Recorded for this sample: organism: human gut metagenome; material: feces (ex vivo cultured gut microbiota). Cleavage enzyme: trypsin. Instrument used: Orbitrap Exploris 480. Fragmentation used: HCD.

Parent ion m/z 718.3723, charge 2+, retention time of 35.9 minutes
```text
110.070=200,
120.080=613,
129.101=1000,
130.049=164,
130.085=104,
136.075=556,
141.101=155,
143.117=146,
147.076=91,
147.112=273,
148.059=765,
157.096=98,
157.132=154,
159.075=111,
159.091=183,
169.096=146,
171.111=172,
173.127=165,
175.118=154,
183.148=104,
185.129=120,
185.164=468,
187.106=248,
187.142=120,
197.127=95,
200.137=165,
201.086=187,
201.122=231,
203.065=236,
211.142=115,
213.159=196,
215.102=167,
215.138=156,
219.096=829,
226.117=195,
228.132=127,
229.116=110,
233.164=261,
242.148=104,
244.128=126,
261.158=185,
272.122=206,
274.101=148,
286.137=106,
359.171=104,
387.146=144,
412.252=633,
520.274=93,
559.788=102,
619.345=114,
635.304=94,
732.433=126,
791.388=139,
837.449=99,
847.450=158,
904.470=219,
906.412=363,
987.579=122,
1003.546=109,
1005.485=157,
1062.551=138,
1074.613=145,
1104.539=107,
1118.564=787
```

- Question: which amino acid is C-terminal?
  Residue: glutamate (E).

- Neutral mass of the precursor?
  1434.730 Da; that is (m/z − 1.00728) times 2.

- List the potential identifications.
  1) LVKDYLDGVDVAE	high

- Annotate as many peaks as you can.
  130.05 y_1-H2O, 136.08 Y immonium, 148.06 y_1, 185.16 a_2, 201.09 y_2-H2O, 213.16 b_2, 219.10 y_2, 272.12 int(DGV), 286.14 int(LDG), 387.15 int(DGVD), 520.27 int(KDYL), 559.79 b_10^2, 619.35 b_5, 732.43 b_6, 847.45 b_7, 904.47 b_8, 1003.55 b_9, 1118.56 b_10

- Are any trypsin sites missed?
  The missed-cleavage count is 1, with no cut after K3.

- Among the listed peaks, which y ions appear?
  y1 and y2.